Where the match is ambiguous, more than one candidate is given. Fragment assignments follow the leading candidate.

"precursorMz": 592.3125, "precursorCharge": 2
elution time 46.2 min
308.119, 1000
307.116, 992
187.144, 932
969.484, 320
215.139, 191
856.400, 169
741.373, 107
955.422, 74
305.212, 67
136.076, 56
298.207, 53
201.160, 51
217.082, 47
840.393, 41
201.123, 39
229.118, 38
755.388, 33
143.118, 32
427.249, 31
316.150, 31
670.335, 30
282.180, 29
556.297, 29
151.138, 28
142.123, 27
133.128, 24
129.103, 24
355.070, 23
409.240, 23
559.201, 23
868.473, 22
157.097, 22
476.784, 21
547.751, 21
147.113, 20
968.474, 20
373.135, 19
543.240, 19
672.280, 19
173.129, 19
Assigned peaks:
133.128  y1-H2O+
151.138  y1+
187.144  a2+
201.123  internal-LD-CO
215.139  b2+
229.118  internal-LD
298.207  y2+
373.135  internal-NEE
409.240  y3-H2O+
427.249  y3+
556.297  y4+
670.335  y5+
741.373  y6+
856.400  y7+
969.484  y8+
Proposed peptide: TILDANEEFK[Label:2H(4)], 0.99
Mods: a SILAC label on K10; Molecular formula: C52H78[2H]4N12O19; Mass error: +2.9 ppm; Matched intensity: 43%; Protein match: Vesicle transport protein SEC20 (BNIP1, Q12981); Protein's organism: Homo sapiens

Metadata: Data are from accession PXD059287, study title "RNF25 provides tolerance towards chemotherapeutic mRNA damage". The sample under study is from Homo sapiens. Recorded for this sample: strain: HAP1; material: cells; dose: 5 µM; time: 4 hours; extract: diGly (ubiquitin remnant) peptide enrichment. Digestion was done with trypsin. Instrument: Q Exactive Plus; fragmentation: HCD.